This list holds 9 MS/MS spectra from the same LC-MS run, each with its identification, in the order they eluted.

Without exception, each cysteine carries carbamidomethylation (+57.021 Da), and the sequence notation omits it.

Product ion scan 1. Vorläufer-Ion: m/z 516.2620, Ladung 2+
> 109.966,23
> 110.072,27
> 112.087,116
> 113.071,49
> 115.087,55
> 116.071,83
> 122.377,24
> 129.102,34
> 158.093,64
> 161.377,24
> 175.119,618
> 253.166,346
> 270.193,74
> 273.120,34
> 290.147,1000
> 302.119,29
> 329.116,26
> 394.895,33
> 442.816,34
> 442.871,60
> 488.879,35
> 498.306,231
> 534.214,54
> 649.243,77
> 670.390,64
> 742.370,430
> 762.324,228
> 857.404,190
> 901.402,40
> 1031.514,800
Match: IRIDEDDR (almost certain, 99%)
Elemental formula: C41H70N14O17
Error: +4.9 ppm
Marked peaks: y2+ 290.147, parent+ 1031.514, y1+ 175.119, b6+ 742.370, b2-NH3+ 253.166, b4+ 498.306, y6+ 762.324, b7+ 857.404, imm(R-NH3) 112.087, y5+ 649.243, b2+ 270.193, y1-NH3+ 158.093, y4+ 534.214, y7-NH3+ 901.402, y2-NH3+ 273.120

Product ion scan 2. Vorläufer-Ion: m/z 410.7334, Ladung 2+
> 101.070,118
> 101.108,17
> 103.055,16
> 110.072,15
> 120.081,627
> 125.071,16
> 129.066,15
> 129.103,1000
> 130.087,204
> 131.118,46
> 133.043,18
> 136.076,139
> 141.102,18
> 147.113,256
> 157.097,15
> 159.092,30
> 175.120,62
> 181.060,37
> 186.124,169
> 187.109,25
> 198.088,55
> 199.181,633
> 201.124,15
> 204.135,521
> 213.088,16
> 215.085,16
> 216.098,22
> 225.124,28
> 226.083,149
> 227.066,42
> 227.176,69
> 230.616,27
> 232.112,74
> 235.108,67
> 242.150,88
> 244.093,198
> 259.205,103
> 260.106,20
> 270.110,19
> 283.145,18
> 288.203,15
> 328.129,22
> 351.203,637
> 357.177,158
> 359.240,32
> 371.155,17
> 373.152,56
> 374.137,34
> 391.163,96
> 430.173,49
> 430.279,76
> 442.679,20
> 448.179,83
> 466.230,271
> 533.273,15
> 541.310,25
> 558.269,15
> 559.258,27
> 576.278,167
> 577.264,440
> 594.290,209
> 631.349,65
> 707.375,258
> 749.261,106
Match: LLQDFGK (almost certain, 99%)
Elemental formula: C38H61N9O11
Error: +3.9 ppm
Marked peaks: y1-H2O+ 129.103, y3+ 351.203, a2+ 199.181, imm(F) 120.081, y2+ 204.135, y5-NH3+ 577.264, y4+ 466.230, y6+ 707.375, y1+ 147.113, y5+ 594.290, y1-NH3+ 130.087, int QD 244.093, y2-H2O+ 186.124, y5-H2O+ 576.278, int LQD 357.177, imm(Q) 101.070, int QDF 391.163, int LQ 242.150, b2+ 227.176, y2-NH3+ 187.109, int QD-CO 216.098, imm(K) 101.108

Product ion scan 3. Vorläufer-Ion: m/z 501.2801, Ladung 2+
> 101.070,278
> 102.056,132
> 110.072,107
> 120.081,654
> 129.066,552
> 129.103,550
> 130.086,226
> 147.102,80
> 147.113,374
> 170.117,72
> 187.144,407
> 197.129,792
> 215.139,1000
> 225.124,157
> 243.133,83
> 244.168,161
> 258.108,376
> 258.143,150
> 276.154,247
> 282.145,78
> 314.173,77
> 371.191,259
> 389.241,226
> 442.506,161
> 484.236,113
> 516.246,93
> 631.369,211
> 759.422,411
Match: EIGAELLEK (almost certain, 99%)
Elemental formula: C44H76N10O16
Error: +1.6 ppm
Marked peaks: a2+ 215.139, int GA 129.066, y1-H2O+ 129.103, y7+ 759.422, int GAE 258.108, y1+ 147.113, int GA-CO 101.070, b4+ 371.191, y2+ 276.154, y1-NH3+ 130.086, y3+ 389.241, y5+ 631.369, b2-H2O+ 225.124, y2-H2O+ 258.143, a1+ 102.056, b2+ 243.133, b3-H2O+ 282.145, int AEL 314.173

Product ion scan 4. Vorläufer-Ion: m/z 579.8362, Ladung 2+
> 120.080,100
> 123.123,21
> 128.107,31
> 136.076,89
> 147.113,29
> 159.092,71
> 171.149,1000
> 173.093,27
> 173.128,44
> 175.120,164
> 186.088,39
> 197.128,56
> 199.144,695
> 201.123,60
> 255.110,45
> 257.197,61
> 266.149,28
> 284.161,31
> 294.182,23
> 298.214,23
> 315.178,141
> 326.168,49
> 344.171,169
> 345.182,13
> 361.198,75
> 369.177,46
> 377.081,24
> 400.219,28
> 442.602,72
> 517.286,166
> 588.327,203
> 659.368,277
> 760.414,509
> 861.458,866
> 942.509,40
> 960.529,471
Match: VVVTTAAGVWR (almost certain, 99%)
Elemental formula: C53H87N15O14
Error: +1.9 ppm
Marked peaks: a2+ 171.149, y8+ 861.458, b2+ 199.144, y7+ 760.414, y9+ 960.529, y6+ 659.368, y5+ 588.327, y2-NH3+ 344.171, y4+ 517.286, y1+ 175.120, y2+ 361.198, imm(W) 159.092, int VT 201.123, int VT-CO 173.128, y9-H2O+ 942.509, int TA 173.093, b3+ 298.214

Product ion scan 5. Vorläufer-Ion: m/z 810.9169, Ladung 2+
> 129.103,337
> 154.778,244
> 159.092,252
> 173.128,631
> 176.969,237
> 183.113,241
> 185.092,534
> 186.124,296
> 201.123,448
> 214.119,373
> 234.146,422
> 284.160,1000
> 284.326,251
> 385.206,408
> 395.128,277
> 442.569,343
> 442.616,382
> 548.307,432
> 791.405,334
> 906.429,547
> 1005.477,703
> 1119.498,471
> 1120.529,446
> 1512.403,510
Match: LSTTVNVDGWTNVSK (highly likely, 90%)
Elemental formula: C70H113N19O25
Error: +2.3 ppm
Marked peaks: b3-H2O+ 284.160, a2+ 173.128, y8+ 906.429, b2+ 201.123, y5+ 548.307, y2+ 234.146, b4-H2O+ 385.206, int VN 214.119, y1-H2O+ 129.103, y7+ 791.405, int VN-CO 186.124, imm(W) 159.092, b2-H2O+ 183.113

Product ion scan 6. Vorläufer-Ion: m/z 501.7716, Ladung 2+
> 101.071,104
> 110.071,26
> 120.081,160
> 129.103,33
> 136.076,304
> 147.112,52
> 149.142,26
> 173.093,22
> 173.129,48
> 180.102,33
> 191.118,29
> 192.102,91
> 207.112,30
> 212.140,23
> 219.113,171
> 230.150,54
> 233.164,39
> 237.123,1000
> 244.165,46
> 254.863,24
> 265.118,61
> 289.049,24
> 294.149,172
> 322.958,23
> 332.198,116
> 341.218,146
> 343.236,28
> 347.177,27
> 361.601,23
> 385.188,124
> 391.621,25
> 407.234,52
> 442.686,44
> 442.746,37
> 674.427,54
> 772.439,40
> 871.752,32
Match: TYAFLLM(+15.99)K (highly likely, 95%)
Elemental formula: C48H75N9O12S
Error: +3.0 ppm
Marked peaks: a2+ 237.123, imm(Y) 136.076, y2+ 294.149, int AF 219.113, imm(F) 120.081, int AFL 332.198, b2+ 265.118, y6-CH4SO+ 674.427, y2-CH4SO+ 230.150, y1+ 147.112, y3+ 407.234, y1-H2O+ 129.103, int AF-CO 191.118, y3-CH4SO+ 343.236

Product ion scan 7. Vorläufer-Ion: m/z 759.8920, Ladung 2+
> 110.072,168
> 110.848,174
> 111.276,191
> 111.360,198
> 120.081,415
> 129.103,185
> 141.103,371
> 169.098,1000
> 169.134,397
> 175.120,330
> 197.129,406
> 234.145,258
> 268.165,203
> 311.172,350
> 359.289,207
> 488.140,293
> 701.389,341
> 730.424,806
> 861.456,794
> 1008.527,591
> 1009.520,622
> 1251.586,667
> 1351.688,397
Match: APVNEFMGTVNALR (highly likely, 90%)
Elemental formula: C66H107N19O20S
Error: +2.2 ppm
Marked peaks: b2+ 169.098, y7+ 730.424, y8+ 861.456, y9+ 1008.527, imm(F) 120.081, int PV 197.129, int PV-CO 169.134, a2+ 141.103, int PVN 311.172, y1+ 175.120, b3+ 268.165

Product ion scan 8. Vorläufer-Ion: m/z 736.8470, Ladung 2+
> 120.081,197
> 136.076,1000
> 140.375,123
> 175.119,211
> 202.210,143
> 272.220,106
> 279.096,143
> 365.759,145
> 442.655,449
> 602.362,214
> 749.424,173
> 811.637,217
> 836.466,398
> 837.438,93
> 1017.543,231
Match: YDNPM(+15.99)SFLNSLR (highly likely, 90%)
Elemental formula: C64H97N17O21S
Error: +2.0 ppm
Marked peaks: imm(Y) 136.076, y7+ 836.466, y5+ 602.362, y1+ 175.119, imm(F) 120.081, y6+ 749.424, b2+ 279.096

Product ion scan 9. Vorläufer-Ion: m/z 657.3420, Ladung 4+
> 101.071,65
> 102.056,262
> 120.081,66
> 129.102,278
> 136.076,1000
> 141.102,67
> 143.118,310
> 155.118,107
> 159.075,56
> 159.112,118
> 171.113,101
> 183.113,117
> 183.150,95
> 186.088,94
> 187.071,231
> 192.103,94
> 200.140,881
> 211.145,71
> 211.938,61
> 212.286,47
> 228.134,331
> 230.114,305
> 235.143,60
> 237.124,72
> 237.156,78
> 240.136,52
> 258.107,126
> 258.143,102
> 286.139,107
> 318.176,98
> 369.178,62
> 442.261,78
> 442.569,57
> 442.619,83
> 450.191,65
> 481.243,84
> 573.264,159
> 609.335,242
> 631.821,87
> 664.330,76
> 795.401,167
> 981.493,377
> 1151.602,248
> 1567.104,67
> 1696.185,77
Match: NLLDGLTGEAVYTQGISVADKYGNK (highly likely, 90%)
Elemental formula: C115H184N30O40
Error: +3.9 ppm
Marked peaks: imm(Y) 136.076, a2+ 200.140, y9+ 981.493, b2+ 228.134, int GL-CO 143.118, int TQ 230.114, y1-H2O+ 129.102, imm(E) 102.056, y11+ 1151.602, y5+ 609.335, int GE 187.071, y7+ 795.401, int GEA 258.107, int LDG 286.139, int GIS 258.143, int GL 171.113, y3+ 318.176, int QG 186.088, y12-NH3++ 631.821, y4+ 481.243, imm(Q) 101.071, int TG 159.075, int GIS-H2O 240.136

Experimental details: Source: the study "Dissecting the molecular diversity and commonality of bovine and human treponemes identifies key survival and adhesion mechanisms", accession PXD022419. Protease used: trypsin. Spectra were acquired on Q Exactive.